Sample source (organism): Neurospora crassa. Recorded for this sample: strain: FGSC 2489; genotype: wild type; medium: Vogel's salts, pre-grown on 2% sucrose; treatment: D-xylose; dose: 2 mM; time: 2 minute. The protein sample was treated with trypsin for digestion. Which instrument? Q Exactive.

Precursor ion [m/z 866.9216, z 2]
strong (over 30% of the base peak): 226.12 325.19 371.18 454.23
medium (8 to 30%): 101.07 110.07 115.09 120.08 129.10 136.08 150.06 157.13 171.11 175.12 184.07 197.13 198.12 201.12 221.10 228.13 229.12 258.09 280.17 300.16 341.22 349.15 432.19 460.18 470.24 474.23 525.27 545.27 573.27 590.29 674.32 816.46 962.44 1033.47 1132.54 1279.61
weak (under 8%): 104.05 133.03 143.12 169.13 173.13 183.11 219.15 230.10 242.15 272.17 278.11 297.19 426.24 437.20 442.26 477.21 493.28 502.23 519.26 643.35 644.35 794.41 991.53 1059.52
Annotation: 150.06 -> y1 +M, 221.10 -> y2 +A, 674.32 -> y6, 171.11 -> b2 +LG, 242.15 -> b3 +A, 519.26 -> b5 +NY, 590.29 -> b6 +A, 1059.52 -> b10, 502.23 -> b5-17, 573.27 -> b6-17, 143.12 -> a2, 101.07 -> imm. Q, 104.05 -> imm. M, 136.08 -> imm. Y
Candidate: LGANYAPC(+57.02)IVPQVEAM (90%)
Error: -2.2 ppm | Bonds covered: 7 of 15 | From protein: Branched-chain-amino-acid aminotransferase (ilv-6, Q7S699) | Protein positions: 236-251 | Species: Neurospora crassa | Residues whose order the peaks leave open: L1-G2, N4-Y5, P7-V10, P11-E14